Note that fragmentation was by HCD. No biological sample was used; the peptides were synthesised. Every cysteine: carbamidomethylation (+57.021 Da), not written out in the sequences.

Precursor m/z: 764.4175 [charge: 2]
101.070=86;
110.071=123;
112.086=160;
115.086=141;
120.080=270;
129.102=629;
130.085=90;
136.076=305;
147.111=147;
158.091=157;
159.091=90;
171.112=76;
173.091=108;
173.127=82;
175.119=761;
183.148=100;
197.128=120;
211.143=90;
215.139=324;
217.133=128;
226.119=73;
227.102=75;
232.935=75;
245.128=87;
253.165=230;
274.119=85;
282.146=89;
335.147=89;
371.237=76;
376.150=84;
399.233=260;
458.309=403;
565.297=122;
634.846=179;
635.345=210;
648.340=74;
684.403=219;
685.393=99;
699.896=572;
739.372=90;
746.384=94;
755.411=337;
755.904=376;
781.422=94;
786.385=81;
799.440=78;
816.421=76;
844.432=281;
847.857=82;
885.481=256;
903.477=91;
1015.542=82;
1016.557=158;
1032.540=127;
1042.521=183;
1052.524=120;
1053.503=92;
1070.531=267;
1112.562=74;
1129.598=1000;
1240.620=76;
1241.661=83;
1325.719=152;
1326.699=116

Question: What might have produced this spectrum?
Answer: ELRPFSNPELGLR (confidence 99%)

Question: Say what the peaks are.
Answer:
R-NH3 immonium 112.086
F immonium 120.080
y1-NH3 158.091
internal LG 171.112
y1 175.119
a2 215.139
internal PF-CO 217.133
internal PE 227.102
internal PF 245.128
a3 371.237
b3 399.233
y4 458.309
y10^2 565.297
y11-NH3^2 634.846
y11-NH3^2 iso1 635.345
y6 684.403
y12^2 699.896
precursor-H2O^2 755.411
precursor-NH3^2 755.904
y7-NH3 781.422
b7 844.432
y8 885.481
y9 1032.540
b9-H2O 1052.524
b9-NH3 1053.503
b9 1070.531
y10-NH3 1112.562
y10 1129.598
b11 1240.620

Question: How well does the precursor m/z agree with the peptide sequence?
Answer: The m/z calculates to 764.4175, so the error is -0.1 ppm.

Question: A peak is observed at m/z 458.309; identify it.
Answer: That's y4 at m/z 458.309, in other words the last 4 residues (LGLR), charge 1+.